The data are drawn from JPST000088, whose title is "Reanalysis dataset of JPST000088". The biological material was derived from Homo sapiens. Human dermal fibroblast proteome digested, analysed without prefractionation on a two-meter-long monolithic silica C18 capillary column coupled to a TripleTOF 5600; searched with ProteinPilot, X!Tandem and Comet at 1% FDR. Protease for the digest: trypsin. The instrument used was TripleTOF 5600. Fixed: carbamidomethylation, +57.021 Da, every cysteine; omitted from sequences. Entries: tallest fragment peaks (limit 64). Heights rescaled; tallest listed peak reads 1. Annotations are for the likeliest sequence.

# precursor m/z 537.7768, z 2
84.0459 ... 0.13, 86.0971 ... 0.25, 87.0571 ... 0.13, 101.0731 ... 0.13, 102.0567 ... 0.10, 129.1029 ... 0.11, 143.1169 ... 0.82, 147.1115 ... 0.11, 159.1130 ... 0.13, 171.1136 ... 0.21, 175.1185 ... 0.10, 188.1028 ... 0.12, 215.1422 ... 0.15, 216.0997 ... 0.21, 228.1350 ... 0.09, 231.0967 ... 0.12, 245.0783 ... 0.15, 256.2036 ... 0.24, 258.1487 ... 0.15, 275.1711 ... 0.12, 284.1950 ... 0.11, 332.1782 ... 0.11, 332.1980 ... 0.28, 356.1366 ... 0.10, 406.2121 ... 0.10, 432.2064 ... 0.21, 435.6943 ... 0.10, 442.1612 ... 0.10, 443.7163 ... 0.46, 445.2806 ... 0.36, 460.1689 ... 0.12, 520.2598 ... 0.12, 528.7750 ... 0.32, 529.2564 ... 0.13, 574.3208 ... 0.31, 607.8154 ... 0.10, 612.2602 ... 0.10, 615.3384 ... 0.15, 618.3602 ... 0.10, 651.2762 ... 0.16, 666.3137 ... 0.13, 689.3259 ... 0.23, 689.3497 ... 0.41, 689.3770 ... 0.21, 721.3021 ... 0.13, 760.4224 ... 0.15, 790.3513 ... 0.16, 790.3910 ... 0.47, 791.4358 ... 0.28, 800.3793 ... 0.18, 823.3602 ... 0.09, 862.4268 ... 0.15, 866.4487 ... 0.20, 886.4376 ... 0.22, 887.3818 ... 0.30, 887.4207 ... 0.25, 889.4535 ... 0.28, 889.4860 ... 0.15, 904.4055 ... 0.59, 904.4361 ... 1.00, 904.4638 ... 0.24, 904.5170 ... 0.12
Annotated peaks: y1 +K 147.1115; y2 +Q 275.1711; y3 +G 332.1980; y4 +L 445.2806; y5 +E 574.3208; y6 +D 689.3497; y7 +T 790.3910; y8 +N 904.4361; b2 +GL 171.1136; b8 800.3793; y1-H2O 129.1029; y2-NH3 258.1487; y8-H2O 886.4376; y8-NH3 887.4207; y8-H2O 2+ 443.7163; b6-H2O 612.2602; a2 143.1169; precursor-H2O 2+ 528.7750; precursor-NH3 2+ 529.2564; int. NT-CO 188.1028; int. NT 216.0997; int. LN 228.1350; int. DE 245.0783; int. NTDE 460.1689; immonium E-H2O 84.0459; immonium L/I 86.0971; immonium E 102.0567
Plausible peptides:
#1 GLNTDELGQK (confidence 99%)
Elemental formula: C44H75N13O18; Theoretical neutral mass: 1073.5353 Da; Error: +3.5 ppm; Bonds covered: 8 of 9; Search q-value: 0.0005; From protein: Spartin (SPART, Q8N0X7); Position in protein: 30-39; Organism: Homo sapiens; Order not shown by the fragments: G1-L2